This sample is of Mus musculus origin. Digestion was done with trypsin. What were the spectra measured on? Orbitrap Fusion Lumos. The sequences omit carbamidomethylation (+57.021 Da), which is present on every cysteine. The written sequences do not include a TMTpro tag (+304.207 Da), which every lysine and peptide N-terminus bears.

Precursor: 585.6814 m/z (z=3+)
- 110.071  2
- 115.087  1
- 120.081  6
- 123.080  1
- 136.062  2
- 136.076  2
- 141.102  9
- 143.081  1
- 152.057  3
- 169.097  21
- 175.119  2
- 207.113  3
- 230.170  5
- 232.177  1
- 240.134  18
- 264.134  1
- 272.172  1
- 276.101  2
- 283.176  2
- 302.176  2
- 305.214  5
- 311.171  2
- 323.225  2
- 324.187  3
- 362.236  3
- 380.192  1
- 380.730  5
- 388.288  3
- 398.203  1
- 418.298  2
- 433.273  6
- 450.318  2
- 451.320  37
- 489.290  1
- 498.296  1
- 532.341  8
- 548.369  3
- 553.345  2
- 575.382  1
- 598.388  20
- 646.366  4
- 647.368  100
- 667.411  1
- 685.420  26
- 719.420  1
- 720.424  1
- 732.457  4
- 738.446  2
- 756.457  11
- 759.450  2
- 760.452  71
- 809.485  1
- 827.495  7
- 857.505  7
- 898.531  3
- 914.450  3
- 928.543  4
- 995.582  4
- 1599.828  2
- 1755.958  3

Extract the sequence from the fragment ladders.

For precursor m/z 585.6814 and charge 3+: neutral mass 1754.022 Da.

The y ions, taken from the C-terminus, build up from water plus a proton (19.018):
y1 451.320: +432.302 = K(+304.21)
y2 598.388: +147.068 = F
y3 685.420: +87.032 = S
y4 756.457: +71.037 = A
y5 827.495: +71.038 = A
y6 898.531: +71.036 = A
y7 995.582: +97.051 = P
Remaining mass between the last y ion and MH+: 759.45 = a stretch that the mass alone does not identify

The b ions, taken from the N-terminus, build up from a proton (1.007):
b1 362.236: +361.229 = G with the terminal +304.21
b2 433.273: +71.037 = A
b3 532.341: +99.068 = V
b4 647.368: +115.027 = D
b5 760.452: +113.084 = L/I
b6 857.505: +97.053 = P
b7 928.543: +71.038 = A

The sequence assigned to this spectrum is GAVDIPAAASFK, and its computed mass is 1754.022 Da. Note that the steps do not separate L from I.

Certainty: 99%
Peak labels: 451.32 y1, 598.39 y2, 685.42 y3, 756.46 y4, 827.50 y5, 898.53 y6, 995.58 y7, 498.30 y7^2, 362.24 b1, 433.27 b2, 532.34 b3, 647.37 b4, 760.45 b5, 857.51 b6, 928.54 b7, 667.41 y3-H2O, 738.45 y4-H2O, 809.49 y5-H2O, 489.29 y7-H2O^2, 732.46 a5, 115.09 int(AA-CO), 141.10 int(PA-CO), 143.08 int(AA), 169.10 int(PA), 240.13 int(PAA), 311.17 int(PAAA), 398.20 int(PAAAS), 120.08 immonium F, 305.21 whole tag